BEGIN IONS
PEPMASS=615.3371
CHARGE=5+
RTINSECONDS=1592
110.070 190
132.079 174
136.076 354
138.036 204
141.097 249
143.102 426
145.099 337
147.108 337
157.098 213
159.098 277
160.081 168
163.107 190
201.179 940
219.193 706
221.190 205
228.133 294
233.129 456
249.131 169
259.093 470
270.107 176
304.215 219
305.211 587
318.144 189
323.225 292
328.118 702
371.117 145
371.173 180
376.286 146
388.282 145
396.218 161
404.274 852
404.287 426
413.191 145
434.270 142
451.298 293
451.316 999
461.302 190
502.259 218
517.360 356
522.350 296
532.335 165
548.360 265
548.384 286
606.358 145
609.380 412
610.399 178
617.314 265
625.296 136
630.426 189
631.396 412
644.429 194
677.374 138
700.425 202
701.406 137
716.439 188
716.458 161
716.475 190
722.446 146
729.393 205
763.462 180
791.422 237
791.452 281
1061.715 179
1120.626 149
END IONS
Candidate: (itraq8)-VLNC(cam)PYGSPSVK(itraq8)PDDLLSAK(itraq8)
Estimated confidence: highly likely, 90%
Monoisotopic mass: 3071.7093 Da
Precursor mass error: -19.6 ppm
Matched intensity: 26%
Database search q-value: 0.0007
Residues whose order the peaks leave open: P5-V11, K12-L17
What each peak is: 451.316 [y1], 522.350 [y2], 609.380 [y3], 532.335 [y9³⁺], 404.287 [b1], 517.360 [b2], 631.396 [b3], 791.452 [b4], 376.286 [a1], 318.144 [internal PYG], 716.458 [internal PSVK(itraq8)], 136.076 [Imm-Y], 305.211 [whole tag]

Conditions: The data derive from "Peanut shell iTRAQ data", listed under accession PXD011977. The sample was prepared from Arachis hypogaea. Proteomic identification and quantitation of peanut shells under different treatment conditions. Samples were iTRAQ-labelled, pooled into two multiplexed sets, and each set was separated into high-pH reversed-phase fractions analysed by LC-MS/MS. The proteins were cleaved with trypsin. Note that the instrument was TripleTOF 5600.